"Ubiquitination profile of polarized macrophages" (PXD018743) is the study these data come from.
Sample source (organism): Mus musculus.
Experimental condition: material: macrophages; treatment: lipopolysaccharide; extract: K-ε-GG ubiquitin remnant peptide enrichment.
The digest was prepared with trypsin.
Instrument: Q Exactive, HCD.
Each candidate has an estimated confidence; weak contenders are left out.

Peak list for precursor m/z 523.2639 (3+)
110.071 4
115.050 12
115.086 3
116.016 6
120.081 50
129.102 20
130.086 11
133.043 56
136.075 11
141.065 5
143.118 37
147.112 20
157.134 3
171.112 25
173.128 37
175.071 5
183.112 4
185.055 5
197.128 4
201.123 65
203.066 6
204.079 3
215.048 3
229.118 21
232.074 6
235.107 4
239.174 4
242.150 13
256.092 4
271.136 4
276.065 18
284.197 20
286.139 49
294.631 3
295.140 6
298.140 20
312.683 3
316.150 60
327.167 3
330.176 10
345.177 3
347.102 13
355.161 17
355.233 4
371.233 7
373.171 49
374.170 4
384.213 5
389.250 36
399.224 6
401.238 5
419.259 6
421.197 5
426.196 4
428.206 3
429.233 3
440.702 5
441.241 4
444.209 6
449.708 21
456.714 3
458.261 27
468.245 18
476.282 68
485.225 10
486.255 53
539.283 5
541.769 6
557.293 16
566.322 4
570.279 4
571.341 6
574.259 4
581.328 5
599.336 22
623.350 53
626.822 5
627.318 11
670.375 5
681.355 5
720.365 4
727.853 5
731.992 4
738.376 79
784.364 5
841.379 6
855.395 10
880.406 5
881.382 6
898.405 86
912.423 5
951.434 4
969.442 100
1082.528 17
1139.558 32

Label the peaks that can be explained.
147.112: y_1 +K; 389.250: y_2 +K[GG]; 476.282: y_3 +S; 623.350: y_4 +F; 738.376: y_5 +D; 898.405: y_6 +C[Carbamidomethyl]; 449.708: y_6^2; 969.442: y_7 +A; 485.225: y_7^2; 1082.528: y_8 +L; 541.769: y_8^2; 1139.558: y_9 +G; 570.279: y_9^2; 626.822: y_10^2 +L; 727.853: y_12^2 +SD; 201.123: b_2 +IS; 316.150: b_3 +D; 429.233: b_4 +L; 486.255: b_5 +G; 599.336: b_6 +L; 670.375: b_7 +A; 129.102: y_1-H2O; 130.086: y_1-NH3; 720.365: y_5-H2O; 881.382: y_6-NH3; 440.702: y_6-H2O^2; 951.434: y_7-H2O; 183.112: b_2-H2O; 298.140: b_3-H2O; 468.245: b_5-H2O; 581.328: b_6-H2O; 173.128: a_2; 401.238: a_4; 458.261: a_5; 571.341: a_6; 143.118: int(LG-CO); 171.112: int(LG); 175.071: int(SD-CO); 185.055: int(SD-H2O); 203.066: int(SD); 204.079: int(AC[Carbamidomethyl]-CO); 229.118: int(DL); 232.074: int(AC[Carbamidomethyl]); 235.107: int(FS); 242.150: int(GLA); 276.065: int(C[Carbamidomethyl]D); 284.197: int(LGL); 286.139: int(DLG); 330.176: int(SK[GG]); 347.102: int(AC[Carbamidomethyl]D); 355.233: int(LGLA); 373.171: int(SDLG); 399.224: int(DLGL); 120.081: immonium F; 133.043: immonium C(cam)

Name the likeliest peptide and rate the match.
ISDLGLAC[Carbamidomethyl]DFSK[GG]K [99%]

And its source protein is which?
Beta-adrenergic receptor kinase 1 (Grk2, Q99MK8), residues 333 to 345; the same sequence is also encoded elsewhere (other genes: 1).